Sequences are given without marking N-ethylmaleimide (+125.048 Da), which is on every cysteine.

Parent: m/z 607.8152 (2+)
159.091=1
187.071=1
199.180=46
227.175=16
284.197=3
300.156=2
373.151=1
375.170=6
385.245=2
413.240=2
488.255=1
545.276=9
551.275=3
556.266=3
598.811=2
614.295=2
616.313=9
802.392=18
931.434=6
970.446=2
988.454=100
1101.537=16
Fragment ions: {"375.170": "y2", "488.255": "y3", "545.276": "y4", "616.313": "y5", "802.392": "y6", "931.434": "y7", "988.454": "y8", "1101.537": "y9", "551.275": "y9^2", "227.175": "b2", "284.197": "b3", "413.240": "b4", "970.446": "y8-18", "199.180": "a2", "385.245": "a4", "598.811": "prec-18^2", "187.071": "int GE", "300.156": "int LGE", "373.151": "int GEW", "159.091": "Imm-W"}
Match: LLGEWAGLCK 99%
Elemental formula: C56H87N13O15S
Monoisotopic mass: 1213.6165 Da
Intensity explained: 98%
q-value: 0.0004

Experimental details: Species in the dataset: Yarrowia lipolytica and Rhodotorula toruloides. Digested with trypsin. Acquired with HCD fragmentation.